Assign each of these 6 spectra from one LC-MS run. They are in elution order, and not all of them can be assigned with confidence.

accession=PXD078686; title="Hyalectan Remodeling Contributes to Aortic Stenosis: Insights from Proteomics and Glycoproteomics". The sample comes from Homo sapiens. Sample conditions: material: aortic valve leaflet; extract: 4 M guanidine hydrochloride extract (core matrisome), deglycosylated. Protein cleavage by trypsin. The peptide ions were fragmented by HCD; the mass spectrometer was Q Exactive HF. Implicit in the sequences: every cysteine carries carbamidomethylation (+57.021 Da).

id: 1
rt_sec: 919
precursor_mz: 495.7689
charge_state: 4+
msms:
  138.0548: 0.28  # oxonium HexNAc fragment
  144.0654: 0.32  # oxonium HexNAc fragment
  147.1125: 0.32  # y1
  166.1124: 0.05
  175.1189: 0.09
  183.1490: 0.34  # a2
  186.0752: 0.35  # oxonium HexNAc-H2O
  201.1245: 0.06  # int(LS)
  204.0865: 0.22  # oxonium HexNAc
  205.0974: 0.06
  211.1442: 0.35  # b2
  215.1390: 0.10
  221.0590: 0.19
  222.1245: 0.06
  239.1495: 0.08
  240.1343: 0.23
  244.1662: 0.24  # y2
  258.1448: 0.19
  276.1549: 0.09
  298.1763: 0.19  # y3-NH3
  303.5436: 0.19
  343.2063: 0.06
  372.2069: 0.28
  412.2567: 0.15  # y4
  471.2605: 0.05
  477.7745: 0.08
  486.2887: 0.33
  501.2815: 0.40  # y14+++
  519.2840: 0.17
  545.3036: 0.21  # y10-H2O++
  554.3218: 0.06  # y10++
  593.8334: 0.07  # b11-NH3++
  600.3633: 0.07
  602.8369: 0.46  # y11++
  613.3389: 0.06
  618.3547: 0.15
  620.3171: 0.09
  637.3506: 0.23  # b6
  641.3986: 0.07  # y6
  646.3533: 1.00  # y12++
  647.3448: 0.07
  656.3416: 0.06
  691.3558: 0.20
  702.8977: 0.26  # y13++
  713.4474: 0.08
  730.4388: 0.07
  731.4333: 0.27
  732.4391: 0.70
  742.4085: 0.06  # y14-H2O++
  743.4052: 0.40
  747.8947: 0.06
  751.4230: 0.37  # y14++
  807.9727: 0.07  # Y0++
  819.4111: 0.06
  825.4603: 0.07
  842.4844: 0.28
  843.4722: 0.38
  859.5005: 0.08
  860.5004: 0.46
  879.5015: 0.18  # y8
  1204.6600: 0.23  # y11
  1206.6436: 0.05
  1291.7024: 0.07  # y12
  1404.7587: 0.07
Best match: IPLSPEVTHTKPAPK with O-linked sugar of composition HexNAc1Hex1 (+365.132 Da) (unlocalised) [90%]
Precursor neutral mass: 1979.046 Da

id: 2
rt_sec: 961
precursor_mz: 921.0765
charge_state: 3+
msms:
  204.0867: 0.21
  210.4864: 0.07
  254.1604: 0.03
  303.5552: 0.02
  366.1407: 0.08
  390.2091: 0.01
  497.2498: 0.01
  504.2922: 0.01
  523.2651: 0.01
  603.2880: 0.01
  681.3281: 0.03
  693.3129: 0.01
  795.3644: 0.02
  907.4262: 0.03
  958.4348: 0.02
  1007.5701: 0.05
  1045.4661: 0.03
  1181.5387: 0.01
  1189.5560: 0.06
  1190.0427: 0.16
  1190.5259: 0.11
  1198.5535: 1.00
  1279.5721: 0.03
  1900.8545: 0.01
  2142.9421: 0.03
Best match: unidentified
Precursor neutral mass: 2760.208 Da

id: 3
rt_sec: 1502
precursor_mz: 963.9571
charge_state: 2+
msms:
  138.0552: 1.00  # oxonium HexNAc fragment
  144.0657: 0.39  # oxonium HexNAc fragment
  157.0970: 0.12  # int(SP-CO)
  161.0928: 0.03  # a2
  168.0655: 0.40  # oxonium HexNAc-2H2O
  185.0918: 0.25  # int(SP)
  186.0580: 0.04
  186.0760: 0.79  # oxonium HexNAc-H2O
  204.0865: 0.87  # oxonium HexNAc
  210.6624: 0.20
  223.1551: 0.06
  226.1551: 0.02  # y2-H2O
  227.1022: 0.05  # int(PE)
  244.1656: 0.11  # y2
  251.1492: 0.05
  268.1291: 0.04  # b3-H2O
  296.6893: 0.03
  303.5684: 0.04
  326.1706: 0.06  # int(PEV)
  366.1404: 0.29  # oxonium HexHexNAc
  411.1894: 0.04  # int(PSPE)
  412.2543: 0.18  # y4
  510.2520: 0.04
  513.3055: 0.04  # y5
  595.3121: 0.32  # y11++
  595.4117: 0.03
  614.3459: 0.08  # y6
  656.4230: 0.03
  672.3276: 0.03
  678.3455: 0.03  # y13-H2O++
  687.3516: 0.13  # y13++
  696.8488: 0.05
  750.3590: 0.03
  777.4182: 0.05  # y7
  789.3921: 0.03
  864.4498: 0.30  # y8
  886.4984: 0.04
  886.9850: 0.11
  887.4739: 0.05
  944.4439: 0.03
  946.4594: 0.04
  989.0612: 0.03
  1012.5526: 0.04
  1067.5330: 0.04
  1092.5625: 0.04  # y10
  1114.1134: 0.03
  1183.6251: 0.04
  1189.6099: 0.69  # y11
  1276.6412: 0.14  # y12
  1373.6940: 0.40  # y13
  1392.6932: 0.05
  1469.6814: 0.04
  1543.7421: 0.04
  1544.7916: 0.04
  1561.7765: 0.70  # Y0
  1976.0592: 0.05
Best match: TSPSPEVSYTTPAPK, carrying O-linked sugar of composition HexNAc1Hex1 (+365.132 Da) at an undetermined site [90%]
Precursor neutral mass: 1925.900 Da

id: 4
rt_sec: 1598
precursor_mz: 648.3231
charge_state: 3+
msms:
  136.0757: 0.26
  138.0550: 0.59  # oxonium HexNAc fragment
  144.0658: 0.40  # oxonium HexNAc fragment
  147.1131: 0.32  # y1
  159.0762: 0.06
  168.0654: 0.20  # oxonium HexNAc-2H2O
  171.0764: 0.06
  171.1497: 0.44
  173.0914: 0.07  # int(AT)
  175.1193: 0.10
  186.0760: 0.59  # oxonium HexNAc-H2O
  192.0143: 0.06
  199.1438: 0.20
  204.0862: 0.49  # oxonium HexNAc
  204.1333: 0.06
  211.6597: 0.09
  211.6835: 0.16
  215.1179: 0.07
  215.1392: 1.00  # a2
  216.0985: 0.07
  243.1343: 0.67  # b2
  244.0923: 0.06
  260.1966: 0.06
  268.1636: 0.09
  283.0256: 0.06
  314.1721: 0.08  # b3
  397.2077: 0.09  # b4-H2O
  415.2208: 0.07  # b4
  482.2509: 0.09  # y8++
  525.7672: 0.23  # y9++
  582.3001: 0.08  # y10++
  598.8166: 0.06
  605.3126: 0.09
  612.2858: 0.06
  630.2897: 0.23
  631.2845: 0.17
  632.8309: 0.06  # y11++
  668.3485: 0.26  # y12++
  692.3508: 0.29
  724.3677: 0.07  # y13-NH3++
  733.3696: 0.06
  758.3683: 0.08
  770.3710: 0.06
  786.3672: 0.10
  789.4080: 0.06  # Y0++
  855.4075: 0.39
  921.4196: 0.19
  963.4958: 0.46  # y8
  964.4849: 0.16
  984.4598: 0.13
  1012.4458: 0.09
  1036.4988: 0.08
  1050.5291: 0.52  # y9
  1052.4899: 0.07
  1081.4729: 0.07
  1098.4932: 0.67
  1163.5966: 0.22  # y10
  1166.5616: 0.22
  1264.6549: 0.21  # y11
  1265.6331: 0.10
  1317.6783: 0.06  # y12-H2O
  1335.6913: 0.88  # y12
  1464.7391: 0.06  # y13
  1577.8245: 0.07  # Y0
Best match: LEATISPETMRTTK and O-linked sugar of composition HexNAc1Hex1 (+365.132 Da), position not fixed by the fragments [90%]
Precursor neutral mass: 1941.947 Da

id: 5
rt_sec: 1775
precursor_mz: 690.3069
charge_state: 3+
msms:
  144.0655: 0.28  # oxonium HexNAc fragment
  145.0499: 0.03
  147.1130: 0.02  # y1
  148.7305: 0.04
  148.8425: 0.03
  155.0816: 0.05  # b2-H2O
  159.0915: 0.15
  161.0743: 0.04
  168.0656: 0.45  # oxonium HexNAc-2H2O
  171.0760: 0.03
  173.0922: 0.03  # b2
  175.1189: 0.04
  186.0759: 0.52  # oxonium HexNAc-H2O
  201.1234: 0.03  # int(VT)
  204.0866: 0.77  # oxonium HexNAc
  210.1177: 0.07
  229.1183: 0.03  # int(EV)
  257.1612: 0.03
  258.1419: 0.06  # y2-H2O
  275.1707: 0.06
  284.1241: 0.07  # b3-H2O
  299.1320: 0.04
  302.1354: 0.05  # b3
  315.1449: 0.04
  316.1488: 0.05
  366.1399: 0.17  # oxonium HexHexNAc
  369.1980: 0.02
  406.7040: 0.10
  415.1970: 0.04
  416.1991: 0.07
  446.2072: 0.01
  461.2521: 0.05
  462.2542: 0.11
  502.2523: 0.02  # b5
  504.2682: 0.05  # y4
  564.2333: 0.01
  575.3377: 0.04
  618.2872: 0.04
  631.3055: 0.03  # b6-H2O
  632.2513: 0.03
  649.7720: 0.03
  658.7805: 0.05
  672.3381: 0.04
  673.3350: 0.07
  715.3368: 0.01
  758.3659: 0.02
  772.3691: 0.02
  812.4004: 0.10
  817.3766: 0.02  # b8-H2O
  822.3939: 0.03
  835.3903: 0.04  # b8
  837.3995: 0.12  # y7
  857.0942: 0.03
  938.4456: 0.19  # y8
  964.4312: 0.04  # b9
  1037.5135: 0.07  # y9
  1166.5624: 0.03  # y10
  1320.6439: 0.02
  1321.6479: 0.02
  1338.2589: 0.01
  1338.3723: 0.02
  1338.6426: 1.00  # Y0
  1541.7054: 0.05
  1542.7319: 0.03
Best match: ATEVTFGEEVEK plus O-linked sugar of composition HexNAc2Hex2 (+730.264 Da), site not determined [90%]
Precursor neutral mass: 2067.899 Da

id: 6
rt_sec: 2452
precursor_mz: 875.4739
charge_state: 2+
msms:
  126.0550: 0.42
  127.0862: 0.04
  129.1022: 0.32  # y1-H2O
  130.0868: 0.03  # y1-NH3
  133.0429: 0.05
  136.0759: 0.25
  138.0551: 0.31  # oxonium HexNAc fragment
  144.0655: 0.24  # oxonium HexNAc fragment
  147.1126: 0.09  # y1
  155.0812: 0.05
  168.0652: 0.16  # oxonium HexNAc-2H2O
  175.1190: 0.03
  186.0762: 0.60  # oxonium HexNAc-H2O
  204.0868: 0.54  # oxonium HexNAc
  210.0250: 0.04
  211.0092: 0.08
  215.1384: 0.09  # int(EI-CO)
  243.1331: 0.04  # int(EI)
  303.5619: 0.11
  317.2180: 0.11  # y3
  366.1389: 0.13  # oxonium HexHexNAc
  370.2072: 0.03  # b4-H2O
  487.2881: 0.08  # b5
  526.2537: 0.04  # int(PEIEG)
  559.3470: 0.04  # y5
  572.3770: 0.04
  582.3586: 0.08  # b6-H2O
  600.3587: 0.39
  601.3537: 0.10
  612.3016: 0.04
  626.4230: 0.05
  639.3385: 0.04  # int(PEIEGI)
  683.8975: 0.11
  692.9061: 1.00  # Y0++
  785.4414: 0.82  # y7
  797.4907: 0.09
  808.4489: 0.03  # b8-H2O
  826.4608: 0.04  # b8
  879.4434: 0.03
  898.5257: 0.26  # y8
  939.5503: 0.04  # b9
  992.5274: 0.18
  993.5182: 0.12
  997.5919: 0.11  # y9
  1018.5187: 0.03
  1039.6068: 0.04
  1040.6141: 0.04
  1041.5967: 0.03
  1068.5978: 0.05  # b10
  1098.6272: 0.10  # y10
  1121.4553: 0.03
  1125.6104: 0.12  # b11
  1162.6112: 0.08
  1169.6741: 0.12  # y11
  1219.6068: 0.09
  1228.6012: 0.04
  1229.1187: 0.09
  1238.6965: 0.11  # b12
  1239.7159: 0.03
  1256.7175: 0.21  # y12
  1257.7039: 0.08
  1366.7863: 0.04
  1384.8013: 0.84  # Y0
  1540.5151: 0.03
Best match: KSATVIPEIEGIK + O-linked sugar of composition HexNAc1Hex1 (+365.132 Da) (site open) [90%]
Precursor neutral mass: 1748.933 Da